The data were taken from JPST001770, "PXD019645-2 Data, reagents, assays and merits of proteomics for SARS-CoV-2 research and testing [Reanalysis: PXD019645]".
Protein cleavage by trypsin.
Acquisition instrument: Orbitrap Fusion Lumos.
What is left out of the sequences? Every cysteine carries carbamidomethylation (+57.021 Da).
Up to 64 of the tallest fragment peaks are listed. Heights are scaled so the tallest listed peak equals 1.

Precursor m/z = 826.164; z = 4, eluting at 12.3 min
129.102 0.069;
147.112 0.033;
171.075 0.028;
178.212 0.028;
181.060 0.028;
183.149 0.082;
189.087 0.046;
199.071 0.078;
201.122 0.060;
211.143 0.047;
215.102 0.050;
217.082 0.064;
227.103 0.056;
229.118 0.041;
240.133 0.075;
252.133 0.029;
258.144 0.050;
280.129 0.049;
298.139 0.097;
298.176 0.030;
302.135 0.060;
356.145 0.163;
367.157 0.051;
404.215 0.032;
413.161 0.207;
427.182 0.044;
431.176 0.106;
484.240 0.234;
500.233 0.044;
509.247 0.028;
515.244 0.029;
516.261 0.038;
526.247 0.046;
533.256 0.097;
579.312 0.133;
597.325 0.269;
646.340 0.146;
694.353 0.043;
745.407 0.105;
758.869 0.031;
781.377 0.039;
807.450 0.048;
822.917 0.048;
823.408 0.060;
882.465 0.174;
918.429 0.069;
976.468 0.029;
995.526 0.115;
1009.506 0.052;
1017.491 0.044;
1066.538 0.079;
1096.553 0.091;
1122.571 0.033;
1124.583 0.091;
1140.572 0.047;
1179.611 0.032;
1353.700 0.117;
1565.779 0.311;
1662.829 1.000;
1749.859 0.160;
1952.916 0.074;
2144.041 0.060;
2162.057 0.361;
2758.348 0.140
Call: ESVDLPEEKLPISDSPPDTQEIHVIEQEK
How sure: firm
Calculated monoisotopic mass: 3300.6249 Da
Explained intensity: 81%
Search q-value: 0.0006
Explained peaks: 129.102 y1-H2O+, 147.112 y1+, 183.149 int(LP-CO), 189.087 a2+, 199.071 b2-H2O+, 201.122 int(IS), 211.143 int(LP), 215.102 int(VD), 217.082 b2+, 227.103 int(PE), 229.118 int(DL), 258.144 y2-H2O+, 298.139 b3-H2O+, 298.176 int(PIS), 302.135 int(SVD), 356.145 int(PEE), 404.215 y3+, 413.161 b4-H2O+, 431.176 b4+, 484.240 int(PEEK), 500.233 int(IEQE), 515.244 y4-H2O+, 526.247 b5-H2O+, 533.256 y4+, 597.325 int(PEEKL), 646.340 y5+, 745.407 y6+, 822.917 y14-H2O++, 823.408 y14-NH3++, 882.465 y7+, 976.468 y17++, 1009.506 b27+++, 1122.571 b10-H2O+, 1124.583 y9+, 1140.572 b10+, 1353.700 y11+, 1565.779 y13+, 1662.829 y14+, 1749.859 y15+, 2144.041 y19-H2O+, 2162.057 y19+, 2758.348 y24+